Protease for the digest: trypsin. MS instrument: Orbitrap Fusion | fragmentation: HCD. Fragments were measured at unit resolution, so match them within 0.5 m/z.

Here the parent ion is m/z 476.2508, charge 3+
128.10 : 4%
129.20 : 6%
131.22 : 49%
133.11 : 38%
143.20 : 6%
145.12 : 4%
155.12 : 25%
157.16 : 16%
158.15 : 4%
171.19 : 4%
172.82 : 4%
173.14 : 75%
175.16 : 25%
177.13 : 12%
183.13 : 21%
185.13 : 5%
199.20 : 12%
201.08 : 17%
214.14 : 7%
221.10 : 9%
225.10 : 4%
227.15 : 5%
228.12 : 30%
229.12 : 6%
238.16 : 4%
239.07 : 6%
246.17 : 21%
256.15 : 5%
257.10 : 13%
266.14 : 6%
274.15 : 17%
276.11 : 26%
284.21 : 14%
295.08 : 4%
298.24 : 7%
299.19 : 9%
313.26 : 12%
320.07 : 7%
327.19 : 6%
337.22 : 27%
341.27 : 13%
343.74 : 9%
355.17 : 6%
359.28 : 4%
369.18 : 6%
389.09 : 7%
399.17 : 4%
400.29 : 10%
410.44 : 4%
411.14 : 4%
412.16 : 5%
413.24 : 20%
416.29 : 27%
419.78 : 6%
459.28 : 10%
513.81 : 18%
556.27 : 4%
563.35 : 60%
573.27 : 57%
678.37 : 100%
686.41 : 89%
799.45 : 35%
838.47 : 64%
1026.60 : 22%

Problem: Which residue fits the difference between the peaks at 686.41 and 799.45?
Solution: With a residue mass of 113.08, leucine or isoleucine (L/I) matches the gap of 113.04.

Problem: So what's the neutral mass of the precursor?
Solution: Multiplying (m/z − 1.00728) by 3 gives a neutral mass of 1425.731 Da.

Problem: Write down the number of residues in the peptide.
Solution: Length: 13 residues.

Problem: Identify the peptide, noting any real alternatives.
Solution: EATVGGLILC(+57.02)HTR
Probability: 0.99

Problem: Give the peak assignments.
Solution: 157.16 y1-H2O+; 173.14 a2+; 175.16 y1+; 183.13 b2-H2O+; 201.08 b2+; 274.15 a3+; 276.11 y2+; 284.21 b3-H2O+; 343.74 y5++; 400.29 y6++; 413.24 y3+; 513.81 y9++; 556.27 y4-NH3+; 563.35 y10++; 573.27 y4+; 686.41 y5+; 799.45 y6+; 1026.60 y9+

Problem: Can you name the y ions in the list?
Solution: y1, y2, y3, y4, y5, y6, y9 and y10.